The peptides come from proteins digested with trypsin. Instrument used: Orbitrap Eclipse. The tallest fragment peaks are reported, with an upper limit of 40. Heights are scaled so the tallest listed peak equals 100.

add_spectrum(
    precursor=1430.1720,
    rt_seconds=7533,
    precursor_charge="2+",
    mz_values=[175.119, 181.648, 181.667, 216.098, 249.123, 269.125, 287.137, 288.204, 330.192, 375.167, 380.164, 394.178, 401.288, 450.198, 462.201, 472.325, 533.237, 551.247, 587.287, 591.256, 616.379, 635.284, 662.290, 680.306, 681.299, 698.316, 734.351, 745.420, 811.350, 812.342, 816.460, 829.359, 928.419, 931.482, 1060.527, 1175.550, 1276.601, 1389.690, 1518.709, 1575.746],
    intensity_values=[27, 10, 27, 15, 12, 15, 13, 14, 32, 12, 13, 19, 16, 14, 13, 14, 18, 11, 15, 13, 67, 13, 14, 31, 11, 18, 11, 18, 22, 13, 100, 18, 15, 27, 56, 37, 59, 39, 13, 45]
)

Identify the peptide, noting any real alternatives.
ASQYTFMVENIGELTDEDAEGSALLR
Posterior probability: 0.99

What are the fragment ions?
175.12 y1, 216.10 internal SQ, 249.12 internal TF, 269.13 b3-H2O, 287.14 b3, 288.20 y2, 380.16 internal TFM, 401.29 y3, 450.20 b4, 472.33 y4, 533.24 b5-H2O, 551.25 b5, 616.38 y6, 680.31 b6-H2O, 698.32 b6, 745.42 y7, 811.35 b7-H2O, 816.46 y8, 829.36 b7, 928.42 b8, 931.48 y9, 1060.53 y10, 1175.55 y11, 1276.60 y12, 1389.69 y13, 1575.75 y15

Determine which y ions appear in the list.
y1, y2, y3, y4, y6, y7, y8, y9, y10, y11, y12, y13 and y15.